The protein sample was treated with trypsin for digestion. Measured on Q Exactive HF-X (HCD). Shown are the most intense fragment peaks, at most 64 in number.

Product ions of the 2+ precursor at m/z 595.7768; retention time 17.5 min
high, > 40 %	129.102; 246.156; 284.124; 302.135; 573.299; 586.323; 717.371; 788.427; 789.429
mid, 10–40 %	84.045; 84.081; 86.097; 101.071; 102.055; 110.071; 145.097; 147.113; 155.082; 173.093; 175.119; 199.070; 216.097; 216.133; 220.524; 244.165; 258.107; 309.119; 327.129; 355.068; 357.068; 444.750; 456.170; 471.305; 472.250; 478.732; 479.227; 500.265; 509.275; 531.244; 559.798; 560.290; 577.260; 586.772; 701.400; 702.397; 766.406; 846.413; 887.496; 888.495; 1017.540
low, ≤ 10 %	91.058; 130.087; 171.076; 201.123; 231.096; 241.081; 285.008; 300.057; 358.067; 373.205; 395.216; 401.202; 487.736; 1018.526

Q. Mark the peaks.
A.
129.102  y1-H2O
717.371  y6
102.055  a1
101.071  Imm-Q
471.305  y4
846.413  y7
586.772  prec-H2O++
84.045  Imm-E-H2O
327.129  b3-H2O
244.165  y2
84.081  Imm-K-NH3
147.113  y1
478.732  y8-H2O++
479.227  y8-NH3++
456.170  b4-H2O
199.070  b2-H2O
487.736  y8++
130.087  y1-NH3

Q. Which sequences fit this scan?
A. ESQEMDARPK
Assignment confidence: 0.99
Probable co-eluting peptide: ATEVSKTPEAR [z=2] - b2 173.093, y1 175.119, y2 246.156, b3 302.135, b4 401.202, y4 472.250, y5 573.299, y7 788.427, y8 887.496